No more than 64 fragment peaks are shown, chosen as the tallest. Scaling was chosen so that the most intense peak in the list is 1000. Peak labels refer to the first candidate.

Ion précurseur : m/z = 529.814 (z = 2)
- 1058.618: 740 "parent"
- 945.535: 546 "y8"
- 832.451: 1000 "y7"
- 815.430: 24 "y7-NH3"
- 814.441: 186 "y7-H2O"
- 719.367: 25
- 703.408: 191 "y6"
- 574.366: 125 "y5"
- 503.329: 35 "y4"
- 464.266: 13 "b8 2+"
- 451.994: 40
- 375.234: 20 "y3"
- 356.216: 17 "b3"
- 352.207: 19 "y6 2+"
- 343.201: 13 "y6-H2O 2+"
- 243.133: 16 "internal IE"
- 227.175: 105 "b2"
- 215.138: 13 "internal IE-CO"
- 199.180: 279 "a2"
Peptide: IIEEAKRSL
Confidence: secure
Also possible: none
Chemical formula: C46H83N13O15; Protein: T-complex protein 1 subunit epsilon (CCT5, P48643); Residues: 394-402; Measured neutral mass: 1057.613 Da; Stretches of unproven order: R7-S8

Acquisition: This sample is of Homo sapiens origin. Conditions of this sample: strain: CD4.221 HLA-C*03:03 transfectant; material: B cell line cells; treatment: HIV-1 NL4-3 infection; extract: HLA class I-bound peptides (W6/32 immunoprecipitation). The experiment did not involve protease digestion of the sample. Instrument of acquisition: Orbitrap Fusion Lumos.